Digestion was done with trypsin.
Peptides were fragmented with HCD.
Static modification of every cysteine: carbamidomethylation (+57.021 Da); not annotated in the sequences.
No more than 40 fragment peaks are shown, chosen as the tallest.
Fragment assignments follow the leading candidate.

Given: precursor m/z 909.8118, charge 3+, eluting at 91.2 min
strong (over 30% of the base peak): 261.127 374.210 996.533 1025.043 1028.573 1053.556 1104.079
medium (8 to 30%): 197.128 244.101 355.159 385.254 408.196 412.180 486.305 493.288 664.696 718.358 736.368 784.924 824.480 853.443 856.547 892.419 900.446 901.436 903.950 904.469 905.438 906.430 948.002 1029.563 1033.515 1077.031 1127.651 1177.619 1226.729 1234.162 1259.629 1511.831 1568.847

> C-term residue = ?
Arginine (R).

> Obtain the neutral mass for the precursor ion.
With 1.00728 as the proton mass, (m/z − 1.00728) × 3 = 2726.414 Da.

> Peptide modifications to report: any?
Affirmative: oxidation on M2.

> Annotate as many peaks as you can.
197.128: b2-CH4SO
261.127: b2
374.210: b3
385.254: y3
408.196: int M[Oxidation]LF
486.305: y4
718.358: b7-H2O
736.368: b7
784.924: y15 2+
948.002: y18 2+
996.533: y19 2+
1025.043: y20 2+
1028.573: y9
1053.556: y21 2+
1104.079: y22 2+
1127.651: y10
1177.619: y23 2+
1226.729: y11
1234.162: y24 2+
1511.831: y14
1568.847: y15

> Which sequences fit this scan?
{"IM[Oxidation]LFTGGPPTQGPGMVVGDELKTPIR": "99%"}

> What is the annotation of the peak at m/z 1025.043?
m/z 1025.043 = y20 2+; the last 20 residues (GPPTQGPGMVVGDELKTPIR), charge 2+.